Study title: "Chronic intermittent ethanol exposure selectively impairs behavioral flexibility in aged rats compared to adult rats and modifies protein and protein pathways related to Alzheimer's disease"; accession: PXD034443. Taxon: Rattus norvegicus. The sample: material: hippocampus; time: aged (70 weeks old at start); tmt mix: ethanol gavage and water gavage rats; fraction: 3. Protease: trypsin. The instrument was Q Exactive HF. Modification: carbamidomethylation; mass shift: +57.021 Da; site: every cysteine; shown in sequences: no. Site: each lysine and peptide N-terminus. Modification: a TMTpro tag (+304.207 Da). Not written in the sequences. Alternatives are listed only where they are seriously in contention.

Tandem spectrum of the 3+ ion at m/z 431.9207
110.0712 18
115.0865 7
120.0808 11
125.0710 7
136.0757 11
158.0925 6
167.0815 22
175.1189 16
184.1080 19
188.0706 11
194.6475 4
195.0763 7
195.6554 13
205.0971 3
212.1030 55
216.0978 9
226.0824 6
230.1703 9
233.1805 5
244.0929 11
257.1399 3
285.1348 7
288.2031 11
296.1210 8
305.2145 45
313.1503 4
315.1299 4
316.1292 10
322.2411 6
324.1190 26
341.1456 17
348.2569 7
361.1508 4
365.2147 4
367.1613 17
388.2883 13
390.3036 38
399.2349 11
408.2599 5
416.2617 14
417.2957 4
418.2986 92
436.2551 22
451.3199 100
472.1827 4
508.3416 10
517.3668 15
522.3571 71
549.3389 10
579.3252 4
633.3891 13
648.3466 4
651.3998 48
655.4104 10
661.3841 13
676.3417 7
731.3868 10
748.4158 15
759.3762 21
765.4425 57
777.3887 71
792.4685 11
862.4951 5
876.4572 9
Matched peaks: 136.0757: imm(Y), 158.0925: y1-NH3, 175.1189: y1, 288.2031: y2, 305.2145: whole tag, 361.1508: int S[Dehydrated]YQ, 390.3036: a1, 399.2349: y3-NH3, 416.2617: y3, 418.2986: b1, 517.3668: b2, 579.3252: y4, 648.3466: y5, 759.3762: y6-H2O, 777.3887: y6, 876.4572: y7
Match: IVES[Dehydrated]YQIR
Est. probability: 0.80
Other contenders: IVE[Dehydrated]SYQIR 0.10
Too few site-determining ions to place the modification firmly.
From protein: Contactin-1 (Cntn1, Q63198) | Protein positions: 838-845 | Protein's organism: Rattus norvegicus